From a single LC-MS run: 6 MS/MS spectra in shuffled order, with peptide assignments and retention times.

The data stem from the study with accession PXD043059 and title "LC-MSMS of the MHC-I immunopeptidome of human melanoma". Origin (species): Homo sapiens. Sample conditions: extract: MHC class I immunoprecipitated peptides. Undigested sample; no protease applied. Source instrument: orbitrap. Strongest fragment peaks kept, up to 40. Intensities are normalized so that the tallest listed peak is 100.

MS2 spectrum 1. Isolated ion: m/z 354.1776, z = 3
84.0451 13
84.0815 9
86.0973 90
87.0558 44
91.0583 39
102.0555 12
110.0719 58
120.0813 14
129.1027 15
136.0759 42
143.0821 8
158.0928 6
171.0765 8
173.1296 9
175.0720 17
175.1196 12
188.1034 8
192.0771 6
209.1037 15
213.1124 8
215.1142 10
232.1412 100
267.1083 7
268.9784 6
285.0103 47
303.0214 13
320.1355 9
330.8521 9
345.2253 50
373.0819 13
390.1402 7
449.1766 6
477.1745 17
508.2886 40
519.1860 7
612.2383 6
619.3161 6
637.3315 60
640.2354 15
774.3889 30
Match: NTAHEYLGR
Estimated confidence: almost certain, 99%
Peak labels: {"y2": 232.1412, "imm L/I": 86.0973, "y5": 637.3315, "imm H": 110.0719, "y3": 345.2253, "a1": 87.0558, "imm Y": 136.0759, "y4": 508.2886, "y6": 774.3889, "int AH": 209.1037, "imm E-18": 84.0451, "imm E": 102.0555, "y1": 175.1196, "y2-17": 215.1142, "a2": 188.1034, "int HE": 267.1083, "y5-18": 619.3161, "y1-17": 158.0928}
RT: 29.3 min

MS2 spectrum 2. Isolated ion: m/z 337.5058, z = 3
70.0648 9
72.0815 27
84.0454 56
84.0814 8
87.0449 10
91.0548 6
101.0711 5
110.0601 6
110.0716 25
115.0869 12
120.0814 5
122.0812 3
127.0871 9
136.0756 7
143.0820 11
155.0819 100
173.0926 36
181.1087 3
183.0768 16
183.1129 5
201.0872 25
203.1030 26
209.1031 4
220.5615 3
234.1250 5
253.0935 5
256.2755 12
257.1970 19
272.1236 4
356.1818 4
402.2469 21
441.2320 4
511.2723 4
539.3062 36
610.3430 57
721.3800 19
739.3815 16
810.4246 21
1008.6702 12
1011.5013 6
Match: EAAEAHRQV
Estimated confidence: almost certain, 99%
Peak labels: {"y5": 610.3430, "imm E-18": 84.0454, "a2": 173.0926, "y4": 539.3062, "imm V": 72.0815, "b2": 201.0872, "imm H": 110.0716, "y3": 402.2469, "y7": 810.4246, "y6-18": 721.3800, "y6": 739.3815, "b2-18": 183.0768, "int AA-28": 115.0869, "int AA": 143.0820, "imm Q": 101.0711, "y8^2": 441.2320, "int AH": 209.1031, "b3": 272.1236, "int AH-28": 181.1087}
RT: 16.4 min

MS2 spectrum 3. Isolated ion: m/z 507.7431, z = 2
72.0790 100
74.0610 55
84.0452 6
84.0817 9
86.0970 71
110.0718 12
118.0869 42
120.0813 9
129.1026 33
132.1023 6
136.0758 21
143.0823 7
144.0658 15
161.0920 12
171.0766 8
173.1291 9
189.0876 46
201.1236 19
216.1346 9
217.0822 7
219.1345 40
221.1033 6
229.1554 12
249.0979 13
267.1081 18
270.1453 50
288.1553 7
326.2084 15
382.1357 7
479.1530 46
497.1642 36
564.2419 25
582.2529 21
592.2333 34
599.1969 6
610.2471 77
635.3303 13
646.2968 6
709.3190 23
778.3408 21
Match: EHDDIVSTV
Estimated confidence: almost certain, 99%
Peak labels: {"imm V": 72.0790, "b5": 610.2471, "imm L/I": 86.0970, "imm T": 74.0610, "int ST": 189.0876, "b4-18": 479.1530, "y1": 118.0869, "y2": 219.1345, "b4": 497.1642, "b5-18": 592.2333, "b6": 709.3190, "a5": 582.2529, "b7-18": 778.3408, "y2-18": 201.1236, "b2": 267.1081, "b2-18": 249.0979, "int ST-28": 161.0920, "imm H": 110.0718, "int ST-18": 171.0766, "y3-18": 288.1553, "b3": 382.1357, "imm E-18": 84.0452}
RT: 51.0 min

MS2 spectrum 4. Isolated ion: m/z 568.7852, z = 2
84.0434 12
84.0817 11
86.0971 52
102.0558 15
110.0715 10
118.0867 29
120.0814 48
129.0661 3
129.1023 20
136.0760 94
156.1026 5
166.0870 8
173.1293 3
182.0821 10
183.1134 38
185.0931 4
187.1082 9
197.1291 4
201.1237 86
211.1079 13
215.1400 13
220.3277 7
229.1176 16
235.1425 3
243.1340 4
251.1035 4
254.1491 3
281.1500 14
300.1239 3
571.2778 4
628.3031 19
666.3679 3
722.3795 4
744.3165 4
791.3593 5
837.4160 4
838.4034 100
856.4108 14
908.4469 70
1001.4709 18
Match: EVADRIGDYV
Estimated confidence: almost certain, 99%
Peak labels: {"b8-18": 838.4034, "imm Y": 136.0760, "a2": 201.1237, "y8": 908.4469, "imm L/I": 86.0971, "y1": 118.0867, "b9-18": 1001.4709, "b2": 229.1176, "a1": 102.0558, "y2": 281.1500, "b8": 856.4108, "b2-18": 211.1079, "imm E-18": 84.0434, "b5": 571.2778, "y6": 722.3795, "y7": 837.4160, "b6-18": 666.3679}
RT: 63.6 min

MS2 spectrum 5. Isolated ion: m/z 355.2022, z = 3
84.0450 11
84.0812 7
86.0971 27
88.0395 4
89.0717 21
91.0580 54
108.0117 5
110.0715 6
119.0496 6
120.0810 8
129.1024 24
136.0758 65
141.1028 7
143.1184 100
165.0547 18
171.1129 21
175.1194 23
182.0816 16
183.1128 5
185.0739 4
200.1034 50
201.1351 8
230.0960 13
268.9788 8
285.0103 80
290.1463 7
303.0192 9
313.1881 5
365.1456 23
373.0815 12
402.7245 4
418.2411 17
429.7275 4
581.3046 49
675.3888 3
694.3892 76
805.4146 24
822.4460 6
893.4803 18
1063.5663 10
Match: AVAQLYKDR
Estimated confidence: almost certain, 99%
Peak labels: {"a2": 143.1184, "y5": 694.3892, "imm Y": 136.0758, "int AQ": 200.1034, "y4": 581.3046, "imm L/I": 86.0971, "y6-17": 805.4146, "y1": 175.1194, "b2": 171.1129, "y7": 893.4803, "y3": 418.2411, "imm Q-17": 84.0450, "y2": 290.1463, "imm K-17": 84.0812, "y6": 822.4460, "int AQL": 313.1881, "imm D": 88.0395, "y6-18^2": 402.7245}
RT: 35.4 min

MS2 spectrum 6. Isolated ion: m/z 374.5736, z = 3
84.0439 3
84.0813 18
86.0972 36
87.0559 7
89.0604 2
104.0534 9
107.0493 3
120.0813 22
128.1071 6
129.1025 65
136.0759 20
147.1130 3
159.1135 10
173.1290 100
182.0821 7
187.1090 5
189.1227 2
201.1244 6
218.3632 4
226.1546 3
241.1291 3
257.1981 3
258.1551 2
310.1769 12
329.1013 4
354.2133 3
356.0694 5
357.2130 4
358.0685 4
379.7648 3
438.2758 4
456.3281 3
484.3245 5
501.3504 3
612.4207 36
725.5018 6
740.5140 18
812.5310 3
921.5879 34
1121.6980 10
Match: SITRLIKKY
Estimated confidence: almost certain, 99%
Peak labels: {"a2": 173.1290, "imm L/I": 86.0972, "y7": 921.5879, "imm Y": 136.0759, "imm K-17": 84.0813, "y2": 310.1769, "y1": 182.0821, "b2": 201.1244, "int ITRL": 484.3245, "y3": 438.2758, "b7": 812.5310, "int KK": 257.1981, "int TR": 258.1551}
RT: 43.3 min